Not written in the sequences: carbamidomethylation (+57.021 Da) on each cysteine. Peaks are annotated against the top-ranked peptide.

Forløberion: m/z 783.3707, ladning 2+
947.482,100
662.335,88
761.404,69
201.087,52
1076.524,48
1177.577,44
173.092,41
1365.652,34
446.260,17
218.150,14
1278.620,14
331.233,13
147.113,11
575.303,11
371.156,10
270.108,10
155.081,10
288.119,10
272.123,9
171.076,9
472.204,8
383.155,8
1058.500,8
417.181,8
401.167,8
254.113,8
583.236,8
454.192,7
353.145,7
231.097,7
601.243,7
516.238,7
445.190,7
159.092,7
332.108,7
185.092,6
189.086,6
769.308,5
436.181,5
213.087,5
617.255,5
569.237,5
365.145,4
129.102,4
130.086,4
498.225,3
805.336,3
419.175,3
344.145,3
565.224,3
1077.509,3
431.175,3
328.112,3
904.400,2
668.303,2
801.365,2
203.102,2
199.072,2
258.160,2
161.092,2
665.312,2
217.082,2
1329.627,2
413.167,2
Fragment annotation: y1+ = 147.113, y2+ = 218.150, y3+ = 331.233, y4+ = 446.260, y5+ = 575.303, y6+ = 662.335, y7+ = 761.404, y8+ = 947.482, y9+ = 1076.524, y10+ = 1177.577, y11+ = 1278.620, y12+ = 1365.652, b2+ = 201.087, b3+ = 288.119, b7+ = 805.336, b8+ = 904.400, y1-H2O+ = 129.102, y1-NH3+ = 130.086, b3-H2O+ = 270.108, b4-H2O+ = 371.156, b5-H2O+ = 472.204, b6-H2O+ = 601.243, a2+ = 173.092, int(ST-CO) = 161.092, int(ST-H2O) = 171.076, int(TT-H2O) = 185.092, int(ST) = 189.086, int(ES-H2O) = 199.072, int(TT) = 203.102, int(TE-H2O) = 213.087, int(ES) = 217.082, int(TE) = 231.097, int(SED) = 332.108, int(ESTT) = 419.175, int(VSED) = 431.175, int(SEDL) = 445.190, imm(W) = 159.092
Candidates:
#1 AESTTEWVSEDLAK | 99%
Formula: C67H104N16O27 | Monoisotopic mass: 1564.7257 Da | Precursor error: +0.7 ppm | Intensity explained: 83% | Bond coverage: 12 of 13 | From protein: Probable electron transfer flavoprotein subunit alpha (SMACR_01843, A0A8S9A3W1) | Order taken from the database: A1-E2

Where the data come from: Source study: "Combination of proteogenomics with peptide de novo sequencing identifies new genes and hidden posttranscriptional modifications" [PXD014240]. Sample source (organism): Sordaria macrospora. Sample conditions: strain: R19027 (wild type); genotype: wild type; genome: PRJNA391581; material: mycelium; time: 7 days; medium: BMM liquid medium; method: trypsin digestion, pH 8. Protease used: trypsin.